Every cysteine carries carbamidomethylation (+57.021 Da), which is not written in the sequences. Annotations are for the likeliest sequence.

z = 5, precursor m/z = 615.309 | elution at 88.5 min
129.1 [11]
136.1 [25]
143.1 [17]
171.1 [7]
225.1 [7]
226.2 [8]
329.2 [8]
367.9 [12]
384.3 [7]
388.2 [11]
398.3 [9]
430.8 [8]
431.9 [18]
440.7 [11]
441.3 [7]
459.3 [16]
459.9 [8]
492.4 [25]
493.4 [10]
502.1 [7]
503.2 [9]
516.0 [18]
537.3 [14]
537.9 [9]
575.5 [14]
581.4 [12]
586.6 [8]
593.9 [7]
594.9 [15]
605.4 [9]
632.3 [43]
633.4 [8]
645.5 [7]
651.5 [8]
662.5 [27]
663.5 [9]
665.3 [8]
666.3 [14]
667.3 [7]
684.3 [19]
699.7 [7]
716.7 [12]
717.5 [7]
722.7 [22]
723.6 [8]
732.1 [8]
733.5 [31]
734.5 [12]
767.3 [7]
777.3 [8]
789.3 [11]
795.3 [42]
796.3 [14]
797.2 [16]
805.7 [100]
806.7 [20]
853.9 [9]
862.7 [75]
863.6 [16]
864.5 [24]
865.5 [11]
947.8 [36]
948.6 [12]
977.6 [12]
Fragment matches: y4 492.4, y5 605.4, y6 662.5, y7 733.5, y8 864.5, y9 977.6, y14^2+ 805.7, y15^2+ 862.7, y17^2+ 947.8, y17^3+ 632.3, b3 388.2, b5 666.3, b6 795.3, b6^2+ 398.3, y6-NH3 645.5, b6-H2O 777.3, a6 767.3, immonium Y 136.1, y4 isotope 493.4, y6 isotope 663.5, b5 isotope 667.3, y7 isotope 734.5, b6 isotope 796.3, y8 isotope 865.5
Potential peptides:
1. YSHYDELDGVGINPNRHQLMAGLGLRF (secure, 99%)
Elemental formula: C136H206N40O40S | Monoisotopic mass: 3071.5036 Da | Share of listed intensity explained: 56% | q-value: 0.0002 | Source protein: Outer membrane beta-barrel protein (N4G62_04105, A0ABU5LMQ3) | Residues whose order the peaks leave open: Y1-H3, Y4-D5, L7-V10, G11-I12, P14-Q18, G24-F27

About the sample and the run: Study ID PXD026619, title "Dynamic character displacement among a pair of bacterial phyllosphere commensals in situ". The study's record names Rhizobium sp. Leaf68 and Sphingomonas sp. Leaf257. Proteins were cut into peptides with trypsin. Instrument used: Orbitrap Fusion. Fragmentation used: HCD. Fragments were measured at unit resolution, so match them within 0.5 m/z.